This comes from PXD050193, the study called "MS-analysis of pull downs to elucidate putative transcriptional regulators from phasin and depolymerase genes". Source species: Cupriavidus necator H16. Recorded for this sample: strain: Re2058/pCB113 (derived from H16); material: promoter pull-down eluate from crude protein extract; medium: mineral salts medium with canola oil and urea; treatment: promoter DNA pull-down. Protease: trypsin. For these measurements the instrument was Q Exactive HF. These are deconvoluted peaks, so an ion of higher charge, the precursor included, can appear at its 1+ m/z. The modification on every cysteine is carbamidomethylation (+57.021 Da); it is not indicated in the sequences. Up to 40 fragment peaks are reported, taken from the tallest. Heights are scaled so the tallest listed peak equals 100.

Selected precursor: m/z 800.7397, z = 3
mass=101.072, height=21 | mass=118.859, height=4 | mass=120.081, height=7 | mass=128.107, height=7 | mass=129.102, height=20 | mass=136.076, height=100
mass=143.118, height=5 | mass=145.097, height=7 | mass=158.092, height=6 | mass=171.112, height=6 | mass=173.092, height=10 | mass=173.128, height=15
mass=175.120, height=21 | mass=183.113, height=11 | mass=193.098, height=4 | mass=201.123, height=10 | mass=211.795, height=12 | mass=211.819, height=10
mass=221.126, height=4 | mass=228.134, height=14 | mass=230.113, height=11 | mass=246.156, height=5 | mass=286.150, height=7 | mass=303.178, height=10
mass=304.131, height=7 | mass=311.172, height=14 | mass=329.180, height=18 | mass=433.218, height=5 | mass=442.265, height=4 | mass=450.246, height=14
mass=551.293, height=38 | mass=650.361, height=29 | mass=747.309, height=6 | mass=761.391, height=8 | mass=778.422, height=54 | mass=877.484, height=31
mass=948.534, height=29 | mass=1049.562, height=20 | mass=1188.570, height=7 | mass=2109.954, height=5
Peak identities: {"175.12": "y1", "246.16": "y2", "303.18": "y3", "450.25": "y4", "551.29": "y5", "650.36": "y6", "778.42": "y7", "877.48": "y8", "948.53": "y9", "1049.56": "y10", "201.12": "b2", "329.18": "b3", "442.27": "b4", "1188.57": "b11", "158.09": "y1-NH3", "286.15": "y3-NH3", "433.22": "y4-NH3", "761.39": "y7-NH3", "183.11": "b2-H2O", "311.17": "b3-H2O", "173.13": "a2", "143.12": "internal AV-CO", "145.10": "internal TA-CO", "171.11": "internal AV", "173.09": "internal TA", "228.13": "internal VQ", "230.11": "internal TQ", "101.07": "imm. Q", "120.08": "imm. F", "136.08": "imm. Y"}
Candidate peptides:
1. VTQIKTDETDGYTAVQVTFGAR - 0.99
PTMs: none; Formula: C104H166N28O37; Theoretical neutral mass: 2399.1969 Da; Error: +0.2 ppm; Bond coverage: 14 of 21